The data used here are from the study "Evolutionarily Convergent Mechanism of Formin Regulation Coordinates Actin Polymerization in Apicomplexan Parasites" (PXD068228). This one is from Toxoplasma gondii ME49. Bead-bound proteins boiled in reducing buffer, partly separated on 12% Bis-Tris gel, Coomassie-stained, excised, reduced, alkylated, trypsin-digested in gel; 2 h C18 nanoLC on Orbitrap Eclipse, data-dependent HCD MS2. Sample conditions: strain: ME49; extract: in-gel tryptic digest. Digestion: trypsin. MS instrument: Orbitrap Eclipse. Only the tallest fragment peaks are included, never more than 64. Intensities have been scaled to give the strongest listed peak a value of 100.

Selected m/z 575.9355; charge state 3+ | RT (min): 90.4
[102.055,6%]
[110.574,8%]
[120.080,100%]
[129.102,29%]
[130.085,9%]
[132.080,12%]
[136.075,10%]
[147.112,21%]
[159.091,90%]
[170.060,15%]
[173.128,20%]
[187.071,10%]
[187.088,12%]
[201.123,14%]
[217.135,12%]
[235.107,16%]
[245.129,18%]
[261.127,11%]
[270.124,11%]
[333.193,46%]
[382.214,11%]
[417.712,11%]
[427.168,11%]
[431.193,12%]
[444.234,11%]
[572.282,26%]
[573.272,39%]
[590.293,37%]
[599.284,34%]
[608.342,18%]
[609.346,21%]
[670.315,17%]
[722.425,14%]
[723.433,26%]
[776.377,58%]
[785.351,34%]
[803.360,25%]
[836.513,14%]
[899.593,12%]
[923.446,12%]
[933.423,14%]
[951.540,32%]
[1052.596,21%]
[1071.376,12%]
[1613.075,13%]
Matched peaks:
mz,ion
147.112,y1 +K
333.193,y2 +W
590.293,y4 +QE
776.377,y5 +W
923.446,y6 +F
187.088,b3^2+ +EDK
803.360,b7
129.102,y1-H2O
130.085,y1-NH3
572.282,y4-H2O
573.272,y4-NH3
599.284,b5-H2O
670.315,b6-H2O
785.351,b7-H2O
102.055,a1
187.071,int AD
217.135,int PF-CO
245.129,int PF
431.193,int PFAD
120.080,immonium F
159.091,immonium W
Proposed peptide: EDKPFADFWQEWK
Confidence: firm
Elemental formula: C83H108N18O23; Monoisotopic mass: 1724.7835 Da; Precursor error: +0.7 ppm; Cleavages seen: 6 of 12; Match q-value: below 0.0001; Protein's organism: Toxoplasma gondii; Order taken from the database: E1-K3, P4-D7, Q10-E11